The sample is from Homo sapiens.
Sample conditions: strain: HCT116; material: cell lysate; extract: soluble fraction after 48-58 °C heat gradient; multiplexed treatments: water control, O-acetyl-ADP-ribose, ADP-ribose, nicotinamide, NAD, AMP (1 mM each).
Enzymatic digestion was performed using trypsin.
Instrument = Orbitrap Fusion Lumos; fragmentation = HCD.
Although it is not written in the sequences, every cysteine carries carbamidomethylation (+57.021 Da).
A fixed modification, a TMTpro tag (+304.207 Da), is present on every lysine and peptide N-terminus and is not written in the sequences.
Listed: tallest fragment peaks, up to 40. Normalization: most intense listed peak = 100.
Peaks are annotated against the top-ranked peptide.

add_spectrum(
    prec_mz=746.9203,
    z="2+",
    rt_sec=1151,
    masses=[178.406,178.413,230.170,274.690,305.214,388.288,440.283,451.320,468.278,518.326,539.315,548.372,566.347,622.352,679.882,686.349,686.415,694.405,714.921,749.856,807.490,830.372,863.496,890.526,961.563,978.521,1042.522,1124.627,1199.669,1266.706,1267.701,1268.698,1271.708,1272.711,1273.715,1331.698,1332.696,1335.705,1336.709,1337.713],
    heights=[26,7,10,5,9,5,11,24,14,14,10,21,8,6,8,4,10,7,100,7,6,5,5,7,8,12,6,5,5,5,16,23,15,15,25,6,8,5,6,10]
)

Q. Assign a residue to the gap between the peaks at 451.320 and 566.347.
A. The difference is 115.027, which corresponds to aspartate (D), residue mass 115.027.

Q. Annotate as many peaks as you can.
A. {"y1 +K": 451.32, "y2 +D": 566.35, "y3 +Q": 694.41, "y4 +L": 807.49, "b1 +Y": 468.28, "b2 +A": 539.32, "b3 +M[Oxidation]": 686.35, "b6 +LQD": 1042.52, "y5-CH4SO": 890.53, "y6-CH4SO": 961.56, "b3-CH4SO": 622.35, "b5-CH4SO": 863.50, "b6-CH4SO": 978.52, "a1": 440.28, "precursor-CH4SO++": 714.92, "cleaved tag": 305.21}

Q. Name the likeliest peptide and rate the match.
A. YAM[Oxidation]LQDK
ID confidence: very high, 99%

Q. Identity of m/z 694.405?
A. For m/z 694.405, the assignment is y3: the last 3 residues (QDK), charge 1+.

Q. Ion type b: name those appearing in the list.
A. b1, b2, b3 and b6.

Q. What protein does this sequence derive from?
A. Death domain-associated protein 6 (DAXX, Q9UER7), residues 379 to 385.